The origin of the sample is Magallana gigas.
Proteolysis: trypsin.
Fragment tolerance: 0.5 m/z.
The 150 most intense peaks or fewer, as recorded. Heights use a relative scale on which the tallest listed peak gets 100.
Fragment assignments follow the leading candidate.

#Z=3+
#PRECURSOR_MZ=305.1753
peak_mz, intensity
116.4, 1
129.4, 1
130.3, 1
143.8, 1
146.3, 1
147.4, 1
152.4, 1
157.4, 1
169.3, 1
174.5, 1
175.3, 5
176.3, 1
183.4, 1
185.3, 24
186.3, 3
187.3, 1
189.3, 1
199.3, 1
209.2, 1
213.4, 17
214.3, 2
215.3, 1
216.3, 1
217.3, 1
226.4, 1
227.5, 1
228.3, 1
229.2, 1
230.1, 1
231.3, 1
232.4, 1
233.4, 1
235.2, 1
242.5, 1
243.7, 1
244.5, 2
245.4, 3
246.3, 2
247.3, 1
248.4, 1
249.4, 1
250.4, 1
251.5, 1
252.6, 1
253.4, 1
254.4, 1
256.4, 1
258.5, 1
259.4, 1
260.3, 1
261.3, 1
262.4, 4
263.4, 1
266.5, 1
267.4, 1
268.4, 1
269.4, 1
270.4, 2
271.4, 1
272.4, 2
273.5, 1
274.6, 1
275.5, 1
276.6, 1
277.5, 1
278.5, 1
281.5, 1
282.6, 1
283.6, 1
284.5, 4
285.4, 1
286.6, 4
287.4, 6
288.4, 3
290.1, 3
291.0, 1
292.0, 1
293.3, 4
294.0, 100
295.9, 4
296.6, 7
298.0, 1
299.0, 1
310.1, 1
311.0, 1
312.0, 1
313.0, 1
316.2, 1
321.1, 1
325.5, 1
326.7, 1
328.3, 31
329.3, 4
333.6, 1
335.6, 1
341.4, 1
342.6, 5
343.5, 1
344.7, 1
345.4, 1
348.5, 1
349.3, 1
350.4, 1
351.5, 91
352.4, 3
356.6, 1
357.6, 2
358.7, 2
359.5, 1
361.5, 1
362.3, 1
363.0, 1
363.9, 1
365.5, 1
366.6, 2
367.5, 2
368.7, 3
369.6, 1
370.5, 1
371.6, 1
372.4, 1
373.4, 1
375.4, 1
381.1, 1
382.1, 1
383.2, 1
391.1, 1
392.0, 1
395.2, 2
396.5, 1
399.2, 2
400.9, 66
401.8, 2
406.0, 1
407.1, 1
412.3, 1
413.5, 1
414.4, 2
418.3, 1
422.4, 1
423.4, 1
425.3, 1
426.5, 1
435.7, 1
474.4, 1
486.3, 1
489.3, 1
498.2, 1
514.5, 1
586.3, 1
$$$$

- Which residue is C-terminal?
  Arginine (R)

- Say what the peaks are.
  y(1) +R = 175.3; y(4)++ +ADK = 245.4; y(5)++ +P = 294.0; y(6)++ +D = 351.5; y(7)++ +V = 400.9; b(3) +LVD = 328.3; a(2) = 185.3; b(2) or b(4)++ = 213.4

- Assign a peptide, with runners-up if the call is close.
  {"LVDPADKR": 0.99}